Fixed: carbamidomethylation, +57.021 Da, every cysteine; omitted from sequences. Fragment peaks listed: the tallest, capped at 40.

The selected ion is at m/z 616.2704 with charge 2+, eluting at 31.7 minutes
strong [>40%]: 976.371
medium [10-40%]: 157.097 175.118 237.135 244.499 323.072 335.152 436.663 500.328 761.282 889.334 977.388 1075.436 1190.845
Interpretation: GVVSQCEHCR - 0.99
PTMs: only the fixed ones | Monoisotopic mass: 1230.5234 Da | Intensity explained: 72% | Bonds covered: 6 of 9 | Protein match: Zinc finger MYM-type protein 3 (ZMYM3, Q14202) | Location: 628-637 | Taxon: Homo sapiens
Fragment assignments: 157.10 (b2), 175.12 (y1), 335.15 (y2), 436.66 (y6-NH3++), 761.28 (y5), 889.33 (y6), 976.37 (y7), 1075.44 (y8)

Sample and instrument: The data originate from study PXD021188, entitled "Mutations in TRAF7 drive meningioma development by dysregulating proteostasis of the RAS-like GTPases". Sampled organism(s): Homo sapiens. Peptides were produced with trypsin as the protease. Instrument used: Q Exactive HF.